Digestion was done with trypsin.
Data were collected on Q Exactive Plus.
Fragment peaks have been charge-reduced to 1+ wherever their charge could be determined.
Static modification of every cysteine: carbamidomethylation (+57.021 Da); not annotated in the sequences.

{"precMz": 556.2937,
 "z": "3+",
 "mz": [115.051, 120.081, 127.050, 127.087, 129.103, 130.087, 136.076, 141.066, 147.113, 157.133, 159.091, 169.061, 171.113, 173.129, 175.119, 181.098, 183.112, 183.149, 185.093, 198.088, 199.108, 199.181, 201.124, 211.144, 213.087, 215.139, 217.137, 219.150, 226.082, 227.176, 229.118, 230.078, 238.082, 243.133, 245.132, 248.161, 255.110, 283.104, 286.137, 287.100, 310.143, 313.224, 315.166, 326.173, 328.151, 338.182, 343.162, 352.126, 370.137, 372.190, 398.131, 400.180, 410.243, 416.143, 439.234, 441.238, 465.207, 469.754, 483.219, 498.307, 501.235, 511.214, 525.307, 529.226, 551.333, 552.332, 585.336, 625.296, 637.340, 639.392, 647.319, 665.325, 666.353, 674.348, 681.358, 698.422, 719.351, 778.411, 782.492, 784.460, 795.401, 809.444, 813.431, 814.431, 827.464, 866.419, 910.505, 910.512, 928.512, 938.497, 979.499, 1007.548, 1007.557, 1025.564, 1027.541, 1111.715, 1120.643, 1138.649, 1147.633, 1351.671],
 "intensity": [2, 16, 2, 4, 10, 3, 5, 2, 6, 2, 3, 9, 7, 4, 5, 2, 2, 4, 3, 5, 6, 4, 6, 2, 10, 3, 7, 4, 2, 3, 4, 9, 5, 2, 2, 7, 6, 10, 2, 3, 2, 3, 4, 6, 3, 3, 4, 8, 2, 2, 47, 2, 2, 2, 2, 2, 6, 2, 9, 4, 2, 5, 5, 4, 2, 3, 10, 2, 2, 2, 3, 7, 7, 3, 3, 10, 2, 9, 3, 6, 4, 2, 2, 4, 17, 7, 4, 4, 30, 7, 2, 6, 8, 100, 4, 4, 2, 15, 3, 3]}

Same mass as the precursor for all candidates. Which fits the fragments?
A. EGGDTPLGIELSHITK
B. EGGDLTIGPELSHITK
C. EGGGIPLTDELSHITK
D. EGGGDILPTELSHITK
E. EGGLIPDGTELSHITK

Answer: D

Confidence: 0.99
Peak identities: internal GG at 115.051, y1-18 at 129.103, y1-17 at 130.087, y1 at 147.113, b2-18 at 169.061, internal PT-28 at 171.113, internal LS-28 at 173.129, internal PT-18 at 181.098, internal LS-18 at 183.112, internal LP-28 at 183.149, internal PT at 199.108, internal IL-28 at 199.181, internal LS at 201.124, internal LP at 211.144, internal IT at 215.139, b3-18 at 226.082, internal IL at 227.176, internal DI at 229.118, internal GGD at 230.078, internal EL at 243.133, y2 at 248.161, b4-18 at 283.104, internal GGGD at 287.100, internal PTE-18 at 310.143, internal PTE at 328.151, internal LSH at 338.182, internal GGDI at 343.162, b5-18 at 398.131, b5 at 416.143, internal SHIT at 439.234, internal LPTE at 441.238, y4 at 498.307, a6 at 501.235, b6-18 at 511.214, b6 at 529.226, y5 at 585.336, internal PTELSH at 665.325, y6 at 698.422, y7 at 827.464, y8-18 at 910.505, y8 at 928.512, y9-18 at 1007.548, y9 at 1025.564, y10-18 at 1120.643, y10 at 1138.649